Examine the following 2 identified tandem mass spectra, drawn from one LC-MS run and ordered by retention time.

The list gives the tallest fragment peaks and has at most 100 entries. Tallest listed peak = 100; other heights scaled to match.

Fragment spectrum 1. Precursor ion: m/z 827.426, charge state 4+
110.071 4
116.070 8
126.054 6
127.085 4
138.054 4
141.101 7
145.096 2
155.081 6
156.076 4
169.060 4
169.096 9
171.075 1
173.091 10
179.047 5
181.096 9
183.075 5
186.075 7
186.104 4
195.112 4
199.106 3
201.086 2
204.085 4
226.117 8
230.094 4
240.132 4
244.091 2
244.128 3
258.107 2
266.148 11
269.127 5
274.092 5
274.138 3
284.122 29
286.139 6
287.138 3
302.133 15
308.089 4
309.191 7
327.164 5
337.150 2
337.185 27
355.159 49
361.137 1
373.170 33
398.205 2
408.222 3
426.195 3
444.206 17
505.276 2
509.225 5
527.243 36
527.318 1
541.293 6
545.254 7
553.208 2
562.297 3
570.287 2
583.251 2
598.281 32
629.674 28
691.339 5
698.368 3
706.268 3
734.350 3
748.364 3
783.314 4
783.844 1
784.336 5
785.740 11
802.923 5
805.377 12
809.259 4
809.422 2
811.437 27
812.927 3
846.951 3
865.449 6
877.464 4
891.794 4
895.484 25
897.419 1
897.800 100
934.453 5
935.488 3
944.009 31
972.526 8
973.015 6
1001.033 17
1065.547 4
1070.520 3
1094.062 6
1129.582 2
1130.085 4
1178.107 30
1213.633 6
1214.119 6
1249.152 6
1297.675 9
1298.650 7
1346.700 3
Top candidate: (ac)-SATAATAPPAAPAGEGGPPAPPPNLTSNRRLQQT
Certainty: very strong, 99%
Monoisotopic mass: 3305.6753 Da
Source protein: Vesicle-associated membrane protein 2 (VAMP2, P63027)
Position in protein: 2-35
Order not fixed by the main ion series: S1-A2, P21-T34
Peak annotations:
int. GP-CO 127.085
int. AP-CO 141.101
int. GP 155.081
int. AP 169.096
a2 173.091
b2-H2O 183.075
int. PP 195.112
b2 201.086
int. PAG 226.117
int. PAA 240.132
int. GEG 244.091
int. ATA 244.128
int. AGE 258.107
int. APP 266.148
a3 274.138
b3-H2O 284.122
b3 302.133
int. APPA 337.185
b4-H2O 355.159
b4 373.170
int. PAAPA 408.222
b5-H2O 426.195
b5 444.206
int. PPAAPA 505.276
b6-H2O 527.243
y14+++ 541.293
b6 545.254
b7-H2O 598.281
y17+++ 629.674
y23+++ 785.740
y14-NH3++ 802.923
y24+++ 809.422
y14++ 811.437
y15++ 846.951
y26+++ 865.449
y16++ 895.484
y27+++ 897.800
b11-H2O 934.453
y17-NH3++ 935.488
y17++ 944.009
y18++ 972.526
y19++ 1001.033
y20++ 1065.547
y21++ 1094.062
y22++ 1129.582
y22++ iso1 1130.085
y23++ 1178.107
y24++ 1213.633
y25++ 1249.152
y26++ 1297.675

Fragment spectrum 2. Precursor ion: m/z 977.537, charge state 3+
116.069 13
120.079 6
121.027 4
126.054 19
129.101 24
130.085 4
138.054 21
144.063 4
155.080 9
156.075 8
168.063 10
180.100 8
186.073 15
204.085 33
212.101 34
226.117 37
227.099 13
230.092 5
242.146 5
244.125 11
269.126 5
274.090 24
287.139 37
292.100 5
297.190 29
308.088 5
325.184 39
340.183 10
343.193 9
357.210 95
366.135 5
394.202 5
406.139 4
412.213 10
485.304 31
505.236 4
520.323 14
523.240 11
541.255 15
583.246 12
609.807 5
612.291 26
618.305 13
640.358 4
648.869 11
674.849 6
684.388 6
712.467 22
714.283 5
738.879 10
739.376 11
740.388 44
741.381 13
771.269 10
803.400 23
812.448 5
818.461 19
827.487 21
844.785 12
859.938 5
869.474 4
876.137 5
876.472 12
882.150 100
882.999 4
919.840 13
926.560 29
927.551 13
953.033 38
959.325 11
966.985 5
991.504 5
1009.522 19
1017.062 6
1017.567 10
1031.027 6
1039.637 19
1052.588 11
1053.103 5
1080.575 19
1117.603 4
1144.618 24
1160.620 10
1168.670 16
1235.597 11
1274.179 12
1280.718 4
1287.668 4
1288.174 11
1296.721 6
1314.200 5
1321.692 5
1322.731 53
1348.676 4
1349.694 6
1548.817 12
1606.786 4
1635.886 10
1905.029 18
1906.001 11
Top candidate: (ac)-MIPGGLSEAKPATPEIQEIVDKVKPQL
Certainty: strong, 90%
Monoisotopic mass: 2929.5834 Da
Source protein: Cystatin-A (CSTA, P01040)
Position in protein: 1-27
Order not fixed by the main ion series: G4-L6, S7-E8, P11-T13, P14-I16, K22-V23, P25-L27
Peak annotations:
int. PGG 212.101
y2-H2O 242.146
b2-H2O 269.126
b2 287.139
int. AKP 297.190
int. IPGG 325.184
y3-NH3 340.183
int. VDK 343.193
y3 357.210
int. PGGLS 412.213
y4 485.304
y9++ 520.323
int. PGGLSE 541.255
y11-NH3++ 640.358
y11++ 648.869
y6 712.467
y14++ 818.461
y7 827.487
y25+++ 882.150
y26+++ 919.840
y8 926.560
y17++ 953.033
y18++ 1017.062
y18++ iso1 1017.567
y9 1039.637
y19++ 1052.588
y21++ 1160.620
y10 1168.670
y24++ 1274.179
b24++ 1287.668
b24++ iso1 1288.174
y11 1296.721
y25-NH3++ 1314.200
y25++ 1322.731
y14 1635.886
y17 1905.029

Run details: Taxon: Homo sapiens. The study characterises the normal human urinary proteome and endogenous peptidome as a reference for biomarker discovery. Urine from six healthy individuals was separated by ultrafiltration into a protein fraction and an endogenous peptide fraction, which were each fractionated and analysed by LC-MS/MS in duplicate injections. Experimental condition: material: urine; clinical group: healthy; extract: endogenous peptide fraction (ultrafiltrate); fraction: fraction 6; method: LC-MS/MS, Q Exactive. These are HCD spectra.